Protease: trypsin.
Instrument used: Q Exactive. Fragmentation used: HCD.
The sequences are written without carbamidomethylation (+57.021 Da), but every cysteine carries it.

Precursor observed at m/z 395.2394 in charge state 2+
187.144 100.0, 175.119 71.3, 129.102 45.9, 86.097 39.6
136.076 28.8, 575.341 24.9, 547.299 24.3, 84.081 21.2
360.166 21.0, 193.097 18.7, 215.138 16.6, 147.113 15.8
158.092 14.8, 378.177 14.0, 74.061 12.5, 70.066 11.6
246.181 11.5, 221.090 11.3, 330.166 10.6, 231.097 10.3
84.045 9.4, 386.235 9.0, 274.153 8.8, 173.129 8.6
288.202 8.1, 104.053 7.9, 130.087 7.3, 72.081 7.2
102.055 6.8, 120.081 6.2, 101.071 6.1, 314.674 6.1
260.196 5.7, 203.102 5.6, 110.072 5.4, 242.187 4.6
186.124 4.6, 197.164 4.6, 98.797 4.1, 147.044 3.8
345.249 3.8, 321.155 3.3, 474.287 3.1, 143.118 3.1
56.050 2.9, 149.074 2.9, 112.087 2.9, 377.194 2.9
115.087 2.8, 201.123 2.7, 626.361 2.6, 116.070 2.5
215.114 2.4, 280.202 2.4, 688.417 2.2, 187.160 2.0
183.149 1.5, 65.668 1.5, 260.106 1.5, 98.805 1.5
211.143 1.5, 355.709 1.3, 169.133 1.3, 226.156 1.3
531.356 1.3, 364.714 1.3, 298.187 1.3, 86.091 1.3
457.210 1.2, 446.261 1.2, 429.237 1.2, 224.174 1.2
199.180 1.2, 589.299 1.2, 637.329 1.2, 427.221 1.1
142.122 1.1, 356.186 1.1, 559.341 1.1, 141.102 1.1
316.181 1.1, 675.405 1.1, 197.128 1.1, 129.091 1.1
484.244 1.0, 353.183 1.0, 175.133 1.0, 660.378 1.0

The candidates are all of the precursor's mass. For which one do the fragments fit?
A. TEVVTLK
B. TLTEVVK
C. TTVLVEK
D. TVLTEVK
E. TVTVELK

TLTEVVK, choice B. Number of matched b and y ions: 6 for A, 8 for B, 3 for C, 4 for D and 4 for E.

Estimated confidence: 99%
Fragment matches: {"immonium V": 72.08, "a1": 74.06, "immonium E-H2O": 84.05, "immonium K-NH3": 84.08, "immonium L/I": 86.10, "immonium E": 102.06, "y1-H2O": 129.10, "y1-NH3": 130.09, "y1": 147.11, "a2": 187.14, "b2-H2O": 197.13, "b2": 215.14, "y2": 246.18, "b3": 316.18, "int(TEV)": 330.17, "y3": 345.25, "parent-H2O²⁺": 386.24, "b4-H2O": 427.22, "y4": 474.29, "y5": 575.34, "y6": 688.42}